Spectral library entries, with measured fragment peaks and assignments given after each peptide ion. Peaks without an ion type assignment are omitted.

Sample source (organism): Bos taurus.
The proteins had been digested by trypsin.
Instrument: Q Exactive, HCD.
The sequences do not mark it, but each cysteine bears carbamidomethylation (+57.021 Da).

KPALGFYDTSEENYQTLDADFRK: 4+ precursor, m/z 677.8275
147.113 39 y1
410.278 20 b4
450.283 38 y3
614.367 100 b6
636.345 32 y5
685.840 34 y11^2+
741.351 28 y12-H2O^2+
750.357 49 y12^2+
751.373 66 y6
777.421 36 b7
805.869 21 y13-H2O^2+
814.879 38 y13^2+
815.379 43 y13^2+ isotope
849.401 19 y14-H2O^2+
858.398 73 y14^2+
864.456 37 y7
892.457 49 b8
908.921 32 y15^2+
965.506 63 y8
993.501 19 b9
1093.554 36 y9
Reliability: 99%

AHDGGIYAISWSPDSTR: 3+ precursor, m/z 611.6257
159.091 54 immonium W
175.119 15 y1
288.142 21 y5^2+
363.199 31 y3
393.183 11 b8^2+
551.257 30 b6
575.278 87 y5
577.276 12 b11-H2O^2+
662.310 89 y6
714.320 45 b7
757.364 11 a8
785.358 100 b8
848.389 65 y7
898.445 22 b9
935.420 84 y8
967.459 24 b10-H2O
Reliability: 99%